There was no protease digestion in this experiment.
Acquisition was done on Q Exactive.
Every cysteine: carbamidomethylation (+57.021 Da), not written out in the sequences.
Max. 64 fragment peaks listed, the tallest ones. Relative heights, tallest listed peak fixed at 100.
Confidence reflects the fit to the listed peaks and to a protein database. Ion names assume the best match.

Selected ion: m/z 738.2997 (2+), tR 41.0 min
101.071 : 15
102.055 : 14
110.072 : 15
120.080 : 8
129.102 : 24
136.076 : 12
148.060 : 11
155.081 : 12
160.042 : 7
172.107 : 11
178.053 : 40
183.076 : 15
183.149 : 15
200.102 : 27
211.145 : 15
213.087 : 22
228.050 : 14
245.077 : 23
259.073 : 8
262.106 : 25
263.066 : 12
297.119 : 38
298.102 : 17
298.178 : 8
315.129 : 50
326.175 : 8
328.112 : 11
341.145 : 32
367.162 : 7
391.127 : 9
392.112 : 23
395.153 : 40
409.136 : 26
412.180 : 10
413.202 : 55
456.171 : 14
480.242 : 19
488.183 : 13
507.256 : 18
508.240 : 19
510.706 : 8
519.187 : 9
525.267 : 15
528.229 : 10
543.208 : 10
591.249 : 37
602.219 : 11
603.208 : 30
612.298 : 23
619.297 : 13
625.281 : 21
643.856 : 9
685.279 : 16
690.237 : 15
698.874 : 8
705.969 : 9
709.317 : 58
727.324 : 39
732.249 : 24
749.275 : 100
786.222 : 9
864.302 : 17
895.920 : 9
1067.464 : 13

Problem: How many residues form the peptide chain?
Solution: 13 residues.

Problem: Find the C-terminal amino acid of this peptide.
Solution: Glutamate, i.e. E.

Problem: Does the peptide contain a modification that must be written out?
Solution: Reportable modification: yes; oxidation on M11.

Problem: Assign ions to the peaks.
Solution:
| m/z | ion |
|---|---|
| 148.060 | y1 |
| 262.106 | y2 |
| 409.136 | y3 |
| 749.275 | y6 |
| 864.302 | y7 |
| 200.102 | b2 |
| 315.129 | b3 |
| 412.180 | b4 |
| 525.267 | b5 |
| 612.298 | b6 |
| 727.324 | b7 |
| 1067.464 | b10 |
| 245.077 | y2-NH3 |
| 391.127 | y3-H2O |
| 392.112 | y3-NH3 |
| 519.187 | y4-H2O |
| 685.279 | y6-CH4SO |
| 732.249 | y6-NH3 |
| 183.076 | b2-NH3 |
| 297.119 | b3-H2O |
| 298.102 | b3-NH3 |
| 395.153 | b4-NH3 |
| 507.256 | b5-H2O |
| 508.240 | b5-NH3 |
| 709.317 | b7-H2O |
| 101.071 | a1 |
| 172.107 | a2 |
| 183.149 | internal-PL-CO |
| 211.145 | internal-PL |
| 213.087 | internal-DP |
| 298.178 | internal-PLS |
| 328.112 | internal-DPD |
| 341.145 | internal-PDQ |
| 413.202 | internal-DPLS |
| 456.171 | internal-DPDQ |
| 488.183 | internal-PDQM[+15.9949] |
| 602.219 | internal-PDQM[+15.9949]N |
| 625.281 | internal-PLSDPD |
| 102.055 | imm E |

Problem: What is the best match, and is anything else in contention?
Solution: QADPLSDPDQM[+15.9949]NE, probability 0.99

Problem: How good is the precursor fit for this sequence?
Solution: Calc. m/z 738.3014, error -2.3 ppm.

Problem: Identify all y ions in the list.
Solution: y1, y2, y3, y6 and y7.